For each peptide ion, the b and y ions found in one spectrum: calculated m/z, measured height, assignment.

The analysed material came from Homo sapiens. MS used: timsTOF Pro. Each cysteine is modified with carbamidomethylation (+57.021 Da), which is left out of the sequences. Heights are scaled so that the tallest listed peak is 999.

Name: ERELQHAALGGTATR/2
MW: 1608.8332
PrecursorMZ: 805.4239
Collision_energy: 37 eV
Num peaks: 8
415.194 407 b3+
562.294 814 y6+
656.336 407 b5+
675.378 185 y7+
864.432 906 b7+
954.512 185 y10+
1082.570 999 y11+
1324.697 185 y13+

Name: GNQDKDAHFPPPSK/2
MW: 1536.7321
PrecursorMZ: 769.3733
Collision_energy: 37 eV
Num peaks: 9
331.198 520 y3+
428.250 999 y4+
525.303 836 y5+
658.279 826 b6+
672.372 316 y6+
995.495 347 y9+
1013.444 489 b9+
1110.496 112 b10+
1123.589 601 y10+

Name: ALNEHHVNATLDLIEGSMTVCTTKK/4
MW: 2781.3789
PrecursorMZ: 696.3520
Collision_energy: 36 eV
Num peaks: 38
275.208 222 y2+
299.171 117 b3+
351.670 293 b6++
376.255 234 y3+
401.204 113 b7++
419.229 183 y7++
428.214 90 b4+
458.225 261 b8++
477.303 164 y4+
484.749 176 y8++
493.744 351 b9++
528.265 246 y9++
544.268 472 b10++
556.776 129 y10++
565.273 226 b5+
600.810 39 b11++
621.297 94 y11++
637.334 457 y5+
658.323 999 b12++
702.332 273 b6+
714.865 168 b13++
734.381 261 y13++
736.402 273 y6+
801.400 183 b7+
837.450 191 y7+
898.960 86 y16++
915.443 90 b8+
968.490 43 y8+
986.480 43 b9+
1055.522 183 y9+
1087.528 148 b10+
1109.564 82 y20++
1112.544 39 y10+
1241.586 90 y11+
1242.615 199 y22++
1315.639 82 b12+
1318.644 222 b24++
1428.723 78 b13+

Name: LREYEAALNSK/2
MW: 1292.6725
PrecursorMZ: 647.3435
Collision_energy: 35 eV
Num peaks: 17
234.145 270 y2+
270.192 242 b2+
348.188 487 y3+
399.235 230 b3+
461.272 282 y4+
532.309 258 y5+
562.298 370 b4+
603.346 40 y6+
691.341 483 b5+
732.389 161 y7+
762.378 858 b6+
833.415 999 b7+
895.452 40 y8+
946.499 624 b8+
1024.495 40 y9+
1060.542 439 b9+
1147.574 117 b10+

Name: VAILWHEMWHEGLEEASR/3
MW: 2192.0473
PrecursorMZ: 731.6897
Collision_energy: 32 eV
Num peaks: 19
284.197 359 b3+
333.188 273 y3+
397.281 538 b4+
514.244 572 y9++
652.324 897 b10++
704.357 179 y6+
716.845 265 b11++
737.325 393 y12++
745.356 179 b12++
761.379 461 y7+
801.898 495 b13++
805.854 572 y13++
890.421 350 y8+
898.894 999 y14++
930.941 196 b15++
955.436 598 y15++
1009.975 384 b17++
1027.480 324 y9+
1047.497 94 y17++

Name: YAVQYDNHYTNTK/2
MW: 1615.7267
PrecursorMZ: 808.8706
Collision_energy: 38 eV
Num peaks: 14
235.108 375 b2+
248.160 312 y2+
334.176 359 b3+
362.203 406 y3+
462.235 78 b4+
463.251 640 y4+
626.314 999 y5+
854.368 172 b7+
877.416 172 y7+
991.427 164 b8+
992.443 78 y8+
1155.506 289 y9+
1255.538 78 b10+
1369.581 211 b11+

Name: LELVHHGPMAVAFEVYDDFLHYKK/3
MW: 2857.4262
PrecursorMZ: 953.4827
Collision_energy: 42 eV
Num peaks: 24
243.134 606 b2+
393.716 571 b7++
438.271 535 y3+
507.763 642 b9++
533.272 250 y8++
543.282 131 b10++
575.330 274 y4+
592.345 488 b5+
592.816 797 b11++
614.803 666 y9++
628.334 820 b12++
701.869 999 b13++
766.390 797 b14++
802.393 476 y12++
883.478 416 b8+
897.456 357 b16++
950.509 583 y7+
954.969 571 b17++
1065.522 511 y18++
1085.556 119 b10+
1255.662 297 b12+
1308.657 392 y22++
1327.668 238 y10+
1356.668 119 b23++